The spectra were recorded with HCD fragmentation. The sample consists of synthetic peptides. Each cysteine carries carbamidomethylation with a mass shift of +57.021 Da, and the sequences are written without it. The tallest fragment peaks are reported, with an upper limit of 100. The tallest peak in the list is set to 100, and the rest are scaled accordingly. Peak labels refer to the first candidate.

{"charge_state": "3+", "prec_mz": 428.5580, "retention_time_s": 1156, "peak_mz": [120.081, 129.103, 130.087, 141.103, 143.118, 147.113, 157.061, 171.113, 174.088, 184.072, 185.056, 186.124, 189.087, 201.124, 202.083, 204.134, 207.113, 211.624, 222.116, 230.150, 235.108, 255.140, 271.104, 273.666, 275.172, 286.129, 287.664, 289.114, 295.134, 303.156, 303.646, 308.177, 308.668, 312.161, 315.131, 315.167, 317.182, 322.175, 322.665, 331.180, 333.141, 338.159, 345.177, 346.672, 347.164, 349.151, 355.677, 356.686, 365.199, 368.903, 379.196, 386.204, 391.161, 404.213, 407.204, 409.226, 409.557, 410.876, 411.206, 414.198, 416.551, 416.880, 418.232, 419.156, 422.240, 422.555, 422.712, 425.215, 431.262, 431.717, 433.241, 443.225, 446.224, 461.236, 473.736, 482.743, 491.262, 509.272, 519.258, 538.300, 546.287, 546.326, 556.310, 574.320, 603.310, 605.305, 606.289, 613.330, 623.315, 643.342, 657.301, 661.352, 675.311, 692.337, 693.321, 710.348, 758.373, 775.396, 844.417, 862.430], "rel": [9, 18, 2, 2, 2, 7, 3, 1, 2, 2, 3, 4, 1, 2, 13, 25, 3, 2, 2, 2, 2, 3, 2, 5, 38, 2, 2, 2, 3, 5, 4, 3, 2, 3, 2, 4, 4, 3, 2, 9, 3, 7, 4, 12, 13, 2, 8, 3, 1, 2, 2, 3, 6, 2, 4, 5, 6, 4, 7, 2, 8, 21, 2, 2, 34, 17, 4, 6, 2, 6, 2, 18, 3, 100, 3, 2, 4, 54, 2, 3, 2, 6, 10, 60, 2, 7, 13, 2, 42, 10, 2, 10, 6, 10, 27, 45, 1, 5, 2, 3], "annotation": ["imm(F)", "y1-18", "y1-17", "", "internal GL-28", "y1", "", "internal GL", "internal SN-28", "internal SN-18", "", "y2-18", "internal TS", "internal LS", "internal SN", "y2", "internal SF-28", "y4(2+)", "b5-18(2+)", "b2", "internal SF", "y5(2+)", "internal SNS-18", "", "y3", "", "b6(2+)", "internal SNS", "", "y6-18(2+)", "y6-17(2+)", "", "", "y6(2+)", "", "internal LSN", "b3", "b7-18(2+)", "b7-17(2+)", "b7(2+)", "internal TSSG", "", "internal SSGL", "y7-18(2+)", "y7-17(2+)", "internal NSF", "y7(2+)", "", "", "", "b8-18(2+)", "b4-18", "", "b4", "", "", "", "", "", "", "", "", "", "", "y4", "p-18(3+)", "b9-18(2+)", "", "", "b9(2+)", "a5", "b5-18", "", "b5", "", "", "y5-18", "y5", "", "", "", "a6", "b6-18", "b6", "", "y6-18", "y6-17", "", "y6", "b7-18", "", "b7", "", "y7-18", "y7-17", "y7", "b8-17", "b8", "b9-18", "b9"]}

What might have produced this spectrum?
KTSSGLSNSFAGK, 99%

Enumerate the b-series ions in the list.
b2, b3, b4, b5, b6, b7, b8 and b9.

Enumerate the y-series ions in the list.
y1, y2, y3, y4, y5, y6 and y7.